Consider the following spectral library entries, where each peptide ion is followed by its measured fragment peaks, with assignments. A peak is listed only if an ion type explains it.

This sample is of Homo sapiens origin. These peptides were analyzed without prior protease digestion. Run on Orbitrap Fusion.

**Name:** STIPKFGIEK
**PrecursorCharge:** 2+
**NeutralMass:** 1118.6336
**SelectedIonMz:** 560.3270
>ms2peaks
102.055 ... 4.8 imm(E)
120.081 ... 12.7 imm(F)
129.102 ... 38.0 y1-H2O+
147.113 ... 6.6 y1+
161.092 ... 4.4 a2+
171.077 ... 8.5 b2-H2O+
189.087 ... 12.9 b2+
258.145 ... 6.4 y2-H2O+
284.161 ... 11.4 b3-H2O+
409.744 ... 16.0 y7++
446.263 ... 5.8 y4+
543.331 ... 14.6 int. PKFGI
593.329 ... 35.4 y5+
672.373 ... 19.8 int. PKFGIE
721.424 ... 10.0 y6+
818.479 ... 100.0 y7+
Match probability: 99%